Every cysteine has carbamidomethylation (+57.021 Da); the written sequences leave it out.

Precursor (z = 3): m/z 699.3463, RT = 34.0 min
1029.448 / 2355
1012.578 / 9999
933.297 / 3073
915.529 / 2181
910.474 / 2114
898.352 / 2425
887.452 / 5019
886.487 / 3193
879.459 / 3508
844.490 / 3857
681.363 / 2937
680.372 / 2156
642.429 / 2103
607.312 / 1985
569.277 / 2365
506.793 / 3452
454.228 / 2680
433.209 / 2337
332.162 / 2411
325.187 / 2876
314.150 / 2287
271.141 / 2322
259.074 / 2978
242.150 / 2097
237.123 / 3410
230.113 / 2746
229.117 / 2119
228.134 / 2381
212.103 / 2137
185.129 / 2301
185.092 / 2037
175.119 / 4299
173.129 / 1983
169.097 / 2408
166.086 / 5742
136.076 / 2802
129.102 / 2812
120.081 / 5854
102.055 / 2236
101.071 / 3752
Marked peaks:
ion	m/z
immonium Q	101.071
a_1	102.055
y_1	175.119
b_2-H2O	259.074
b_4-CH4SO	454.228
y_9²⁺	506.793
y_5	642.429
y_7	844.490
b_7-H2O	898.352
y_16²⁺	910.474
y_8	915.529
y_9	1012.578
Matches:
1) EM(ox)IQTHCPAPASDIQILR [0.90]
Modified residues: oxidation on M2; Formula: C88H146N26O29S2; Calculated monoisotopic mass: 2095.0190 Da; Precursor error: -0.9 ppm; Matched intensity: 35%; Cleavages seen: 6 of 17; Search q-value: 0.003; Neutral mass: 2095.017 Da; Stretches of unproven order: E1-M2, I3-A9, S12-D13, I14-L17

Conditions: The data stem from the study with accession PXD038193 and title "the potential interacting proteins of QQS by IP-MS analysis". Species: Arabidopsis thaliana. The sample: material: anthers; time: flower stage 12-15; genotype: wild type; extract: anti-FLAG immunoprecipitation. Peptides were generated by digestion with trypsin. Spectra were acquired by HCD fragmentation; the instrument was LTQ.